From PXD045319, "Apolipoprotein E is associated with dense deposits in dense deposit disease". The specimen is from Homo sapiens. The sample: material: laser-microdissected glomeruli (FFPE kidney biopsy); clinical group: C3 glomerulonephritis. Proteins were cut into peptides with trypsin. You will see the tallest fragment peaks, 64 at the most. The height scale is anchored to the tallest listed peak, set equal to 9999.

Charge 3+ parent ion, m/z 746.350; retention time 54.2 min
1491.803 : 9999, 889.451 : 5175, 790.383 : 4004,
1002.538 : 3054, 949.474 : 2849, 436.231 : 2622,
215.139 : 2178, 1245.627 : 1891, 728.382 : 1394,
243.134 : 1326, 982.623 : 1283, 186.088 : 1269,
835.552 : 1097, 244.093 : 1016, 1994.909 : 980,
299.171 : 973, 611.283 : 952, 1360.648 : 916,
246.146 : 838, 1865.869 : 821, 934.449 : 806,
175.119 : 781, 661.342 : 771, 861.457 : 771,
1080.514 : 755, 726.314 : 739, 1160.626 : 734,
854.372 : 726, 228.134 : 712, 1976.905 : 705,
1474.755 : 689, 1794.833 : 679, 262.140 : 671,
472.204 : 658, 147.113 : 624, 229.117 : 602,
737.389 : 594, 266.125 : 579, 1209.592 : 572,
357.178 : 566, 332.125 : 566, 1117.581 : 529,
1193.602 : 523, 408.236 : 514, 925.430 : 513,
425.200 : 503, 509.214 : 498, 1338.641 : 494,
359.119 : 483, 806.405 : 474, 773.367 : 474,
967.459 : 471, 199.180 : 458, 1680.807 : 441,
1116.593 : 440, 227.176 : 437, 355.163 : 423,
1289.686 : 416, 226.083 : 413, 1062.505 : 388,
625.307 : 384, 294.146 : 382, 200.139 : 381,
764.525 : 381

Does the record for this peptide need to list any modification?
None to report.

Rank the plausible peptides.
LEEANNDLENKIQDWYDK - high

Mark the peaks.
147.113 y1; 215.139 a2; 243.134 b2; 262.140 y2; 425.200 y3; 611.283 y4; 726.314 y5; 854.372 y6; 967.459 y7; 1209.592 y9; 1338.641 y10; 1680.807 y13; 1794.833 y14; 1865.869 y15; 1976.905 y16-H2O; 1994.909 y16